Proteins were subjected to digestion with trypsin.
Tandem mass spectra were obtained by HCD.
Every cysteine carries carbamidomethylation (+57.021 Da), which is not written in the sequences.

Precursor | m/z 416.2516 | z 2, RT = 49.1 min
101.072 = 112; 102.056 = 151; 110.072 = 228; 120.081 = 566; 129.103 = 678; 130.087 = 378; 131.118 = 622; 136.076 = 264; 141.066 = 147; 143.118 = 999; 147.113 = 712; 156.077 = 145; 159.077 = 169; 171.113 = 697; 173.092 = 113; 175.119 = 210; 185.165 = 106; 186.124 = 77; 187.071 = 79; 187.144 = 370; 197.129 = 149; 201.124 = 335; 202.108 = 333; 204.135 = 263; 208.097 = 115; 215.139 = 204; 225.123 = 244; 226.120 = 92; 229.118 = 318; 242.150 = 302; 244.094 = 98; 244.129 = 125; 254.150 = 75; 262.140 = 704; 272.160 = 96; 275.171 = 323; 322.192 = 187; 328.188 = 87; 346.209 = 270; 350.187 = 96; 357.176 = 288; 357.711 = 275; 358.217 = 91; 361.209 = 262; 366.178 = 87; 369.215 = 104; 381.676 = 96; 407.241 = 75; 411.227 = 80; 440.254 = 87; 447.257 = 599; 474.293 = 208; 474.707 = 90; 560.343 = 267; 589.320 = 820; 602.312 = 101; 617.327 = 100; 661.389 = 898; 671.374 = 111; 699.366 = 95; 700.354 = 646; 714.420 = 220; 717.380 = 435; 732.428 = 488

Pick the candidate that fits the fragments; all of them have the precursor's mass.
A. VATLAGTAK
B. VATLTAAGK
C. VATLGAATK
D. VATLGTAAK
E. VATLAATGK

The answer is VATLTAAGK, option B. Matched b and y fragment ions: 7 for A, 10 for B, 7 for C, 7 for D and 8 for E.

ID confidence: 99%
Matched peaks:
| m/z | ion |
|---|---|
| 143.12 | a2 |
| 661.39 | y7 |
| 147.11 | y1 |
| 171.11 | b2 |
| 129.10 | y1-H2O |
| 447.26 | y5 |
| 732.43 | y8 |
| 130.09 | y1-NH3 |
| 275.17 | y3 |
| 357.71 | y8-H2O^2+ |
| 346.21 | y4 |
| 560.34 | y6 |
| 204.14 | y2 |
| 714.42 | y8-H2O |
| 322.19 | y7-H2O^2+ |
| 244.13 | int. TAA |
| 272.16 | b3 |
| 226.12 | int. TAA-H2O |
| 186.12 | y2-H2O |
| 407.24 | parent-H2O^2+ |
| 254.15 | b3-H2O |